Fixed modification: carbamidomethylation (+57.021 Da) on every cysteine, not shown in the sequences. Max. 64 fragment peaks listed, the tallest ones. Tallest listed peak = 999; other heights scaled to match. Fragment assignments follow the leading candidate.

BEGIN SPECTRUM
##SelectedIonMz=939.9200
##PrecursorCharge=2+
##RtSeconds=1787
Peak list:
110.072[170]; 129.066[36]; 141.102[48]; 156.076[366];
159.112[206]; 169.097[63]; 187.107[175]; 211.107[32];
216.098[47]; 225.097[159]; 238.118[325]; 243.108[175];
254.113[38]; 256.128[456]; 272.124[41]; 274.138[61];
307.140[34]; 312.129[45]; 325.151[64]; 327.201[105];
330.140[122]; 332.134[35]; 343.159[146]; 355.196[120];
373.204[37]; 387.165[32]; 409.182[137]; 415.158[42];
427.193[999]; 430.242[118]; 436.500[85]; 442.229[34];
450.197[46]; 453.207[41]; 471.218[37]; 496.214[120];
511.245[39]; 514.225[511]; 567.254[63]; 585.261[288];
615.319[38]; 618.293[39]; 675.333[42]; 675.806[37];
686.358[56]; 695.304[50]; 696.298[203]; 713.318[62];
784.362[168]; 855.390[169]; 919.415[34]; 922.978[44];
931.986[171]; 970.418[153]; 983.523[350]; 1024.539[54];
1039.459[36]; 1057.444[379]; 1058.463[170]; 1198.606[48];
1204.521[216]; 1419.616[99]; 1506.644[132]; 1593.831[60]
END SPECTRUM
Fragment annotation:
156.076  y1
243.108  y2
330.140  y3
427.193  y4
514.225  y5
585.261  y6
713.318  y7
784.362  y8
855.390  y9
970.418  y10
1057.444  y11
1204.521  y12
1419.616  y14
1506.644  y15
187.107  b2
274.138  b3
373.204  b4
675.333  b7
225.097  y2-18
312.129  y3-18
409.182  y4-18
496.214  y5-18
567.254  y6-18
695.304  y7-18
696.298  y7-17
169.097  b2-18
256.128  b3-18
355.196  b4-18
442.229  b5-18
159.112  a2
216.098  int SQ
254.113  int SPS-18
272.124  int SPS
343.159  int ASPS
450.197  int SSQF
110.072  immonium H
Candidate peptides:
#1 VSSVSSQFSDAAQASPSSH (99%)
Mods: none
Theoretical neutral mass: 1877.8391 Da
Error: -7.3 ppm
Explained intensity: 74%
Bonds covered: 16 of 18
Source protein: Receptor-type tyrosine-protein phosphatase-like N (PTPRN, Q16849)
Location: 654-672
Measured neutral mass: 1877.825 Da

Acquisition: Sample: Homo sapiens. Ions fragmented via HCD.